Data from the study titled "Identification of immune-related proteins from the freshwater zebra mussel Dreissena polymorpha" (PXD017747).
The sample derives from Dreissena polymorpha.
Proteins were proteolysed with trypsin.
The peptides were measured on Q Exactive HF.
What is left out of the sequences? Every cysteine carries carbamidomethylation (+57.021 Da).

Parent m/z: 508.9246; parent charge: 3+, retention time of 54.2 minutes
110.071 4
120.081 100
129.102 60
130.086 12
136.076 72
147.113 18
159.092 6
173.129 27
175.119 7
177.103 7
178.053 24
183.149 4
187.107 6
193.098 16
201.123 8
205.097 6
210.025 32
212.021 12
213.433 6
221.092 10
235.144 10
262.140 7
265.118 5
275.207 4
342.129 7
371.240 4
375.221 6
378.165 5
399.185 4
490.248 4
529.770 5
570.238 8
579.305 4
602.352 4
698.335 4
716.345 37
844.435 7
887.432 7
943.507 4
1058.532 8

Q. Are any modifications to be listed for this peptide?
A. No, nothing to report.

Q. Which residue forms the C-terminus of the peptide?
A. K, lysine.

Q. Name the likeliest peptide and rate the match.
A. FGYVDVKPEDLDK - 99%

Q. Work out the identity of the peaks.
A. F immonium 120.081, Y immonium 136.076, y1-H2O 129.102, y6 716.345, y1 147.113, internal GY-CO 193.098, y1-NH3 130.086, internal GY 221.092, y9 1058.532, internal PEDLD 570.238, y7 844.435, y2 262.140, a2 177.103, internal PED 342.129, b2 205.097, y3 375.221, internal YVD 378.165, y9++ 529.770, y4 490.248, y10++ 579.305, y6-H2O 698.335, y8 943.507